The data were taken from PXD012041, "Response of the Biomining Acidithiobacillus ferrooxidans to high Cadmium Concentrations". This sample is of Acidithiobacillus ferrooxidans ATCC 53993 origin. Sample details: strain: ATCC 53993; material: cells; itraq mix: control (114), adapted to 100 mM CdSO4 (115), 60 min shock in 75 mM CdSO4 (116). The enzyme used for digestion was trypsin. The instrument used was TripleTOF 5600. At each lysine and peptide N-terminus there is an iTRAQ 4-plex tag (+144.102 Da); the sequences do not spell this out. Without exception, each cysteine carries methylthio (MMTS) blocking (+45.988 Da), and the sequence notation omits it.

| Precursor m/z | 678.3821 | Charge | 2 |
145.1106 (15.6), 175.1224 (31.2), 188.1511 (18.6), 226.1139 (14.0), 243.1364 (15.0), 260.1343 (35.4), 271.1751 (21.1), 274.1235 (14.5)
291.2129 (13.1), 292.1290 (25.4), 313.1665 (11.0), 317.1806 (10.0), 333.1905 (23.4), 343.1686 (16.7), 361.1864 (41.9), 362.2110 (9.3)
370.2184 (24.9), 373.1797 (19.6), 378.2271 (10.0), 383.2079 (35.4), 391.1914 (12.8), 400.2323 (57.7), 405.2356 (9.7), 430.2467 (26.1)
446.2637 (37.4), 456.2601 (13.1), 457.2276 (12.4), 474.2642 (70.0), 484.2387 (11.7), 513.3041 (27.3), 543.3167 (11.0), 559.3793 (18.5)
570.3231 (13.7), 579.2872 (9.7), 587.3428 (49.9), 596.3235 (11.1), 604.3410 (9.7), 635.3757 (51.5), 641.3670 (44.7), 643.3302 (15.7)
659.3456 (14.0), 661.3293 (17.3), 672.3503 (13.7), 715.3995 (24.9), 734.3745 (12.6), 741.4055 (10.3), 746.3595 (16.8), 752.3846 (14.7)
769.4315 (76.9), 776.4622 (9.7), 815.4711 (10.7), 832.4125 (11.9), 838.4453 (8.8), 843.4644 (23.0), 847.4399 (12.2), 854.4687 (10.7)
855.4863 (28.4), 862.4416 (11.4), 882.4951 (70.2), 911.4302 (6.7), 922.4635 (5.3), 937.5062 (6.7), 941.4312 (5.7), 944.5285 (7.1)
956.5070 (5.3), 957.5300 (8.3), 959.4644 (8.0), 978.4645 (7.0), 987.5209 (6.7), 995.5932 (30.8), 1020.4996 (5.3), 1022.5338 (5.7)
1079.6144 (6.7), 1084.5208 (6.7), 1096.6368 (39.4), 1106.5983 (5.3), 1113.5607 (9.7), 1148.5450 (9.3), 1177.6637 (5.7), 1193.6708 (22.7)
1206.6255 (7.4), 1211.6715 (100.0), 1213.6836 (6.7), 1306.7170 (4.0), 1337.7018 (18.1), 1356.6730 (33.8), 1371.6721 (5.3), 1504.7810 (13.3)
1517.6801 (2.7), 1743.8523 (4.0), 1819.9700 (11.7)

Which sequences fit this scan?
DTLLQQIPAGR
Confidence: 99%
Other possibilities: none

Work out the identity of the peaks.
y1 = 175.12, y4 = 400.23, y5 = 513.30, y6 = 641.37, y7 = 769.43, y8 = 882.50, y9 = 995.59, y10 = 1096.64, b1 = 260.13, b2 = 361.19, b3 = 474.26, b4 = 587.34, b5 = 715.40, b6 = 843.46, y4-NH3 = 383.21, y10-NH3 = 1079.61, b2-H2O = 343.17, b3-H2O = 456.26, a2 = 333.19, a3 = 446.26, a6 = 815.47